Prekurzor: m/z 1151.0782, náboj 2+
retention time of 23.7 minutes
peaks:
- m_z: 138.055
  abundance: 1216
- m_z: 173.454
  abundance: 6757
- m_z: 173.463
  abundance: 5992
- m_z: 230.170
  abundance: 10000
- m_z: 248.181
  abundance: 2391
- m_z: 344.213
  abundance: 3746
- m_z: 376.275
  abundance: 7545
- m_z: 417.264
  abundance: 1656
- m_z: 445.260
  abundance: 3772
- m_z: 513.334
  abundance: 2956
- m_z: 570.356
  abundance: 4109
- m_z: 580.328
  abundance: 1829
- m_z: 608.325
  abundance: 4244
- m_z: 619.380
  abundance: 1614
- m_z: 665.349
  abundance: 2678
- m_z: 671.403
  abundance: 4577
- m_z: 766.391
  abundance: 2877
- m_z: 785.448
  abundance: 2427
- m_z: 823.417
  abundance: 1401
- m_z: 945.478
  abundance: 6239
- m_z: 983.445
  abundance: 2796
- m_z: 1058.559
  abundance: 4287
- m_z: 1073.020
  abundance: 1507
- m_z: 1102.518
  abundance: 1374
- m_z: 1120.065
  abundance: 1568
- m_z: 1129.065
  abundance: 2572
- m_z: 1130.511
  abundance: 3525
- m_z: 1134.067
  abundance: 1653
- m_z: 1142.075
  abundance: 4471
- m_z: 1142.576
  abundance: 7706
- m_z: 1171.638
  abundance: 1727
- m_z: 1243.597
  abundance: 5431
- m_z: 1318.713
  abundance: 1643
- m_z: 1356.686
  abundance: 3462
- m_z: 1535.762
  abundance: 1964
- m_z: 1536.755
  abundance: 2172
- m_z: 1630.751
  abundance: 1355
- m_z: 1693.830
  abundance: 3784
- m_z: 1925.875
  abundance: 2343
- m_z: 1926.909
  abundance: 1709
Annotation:
| m/z | ion |
|---|---|
| 376.28 | y1 +K(+229.16) |
| 513.33 | y2 +H |
| 570.36 | y3 +G |
| 671.40 | y4 +T |
| 785.45 | y5 +N |
| 945.48 | y6 +C(+57.02) |
| 1058.56 | y7 +L |
| 1171.64 | y8 +L |
| 1318.71 | y9 +F |
| 1535.76 | y11 +GC(+57.02) |
| 1693.83 | y13 +GT |
| 344.21 | b1 +(+229.16)-N |
| 445.26 | b2 +T |
| 608.33 | b3 +Y |
| 665.35 | b4 +G |
| 766.39 | b5 +T |
| 823.42 | b6 +G |
| 983.45 | b7 +C(+57.02) |
| 1130.51 | b8 +F |
| 1243.60 | b9 +L |
| 1356.69 | b10 +L |
| 1630.75 | b12 +C(+57.02)N |
| 1925.88 | b15 +TGH |
| 417.26 | a2 |
| 580.33 | a3 |
| 1102.52 | a8 |
| 1142.08 | p-H2O^2 |
| 230.17 | intact tag |
| 1142.58 | p-H2O^2 13C |
| 1536.76 | y11 13C |
First choice: (+229.16)-NTYGTGC(+57.02)FLLC(+57.02)NTGHK(+229.16) 0.99
PTMs: a TMT 6/10/11-plex tag on the N-terminus, carbamidomethylation on C7, carbamidomethylation on C11 and a TMT 6/10/11-plex tag on K16; Formula: C94[13C]8H159N25[15N]2O29S2; Calculated mass: 2300.1448 Da; Backbone bonds with an ion: 15 of 15

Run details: Taxon: Homo sapiens. Enzyme: trypsin. Acquisition details: instrument Orbitrap Fusion, fragmentation HCD.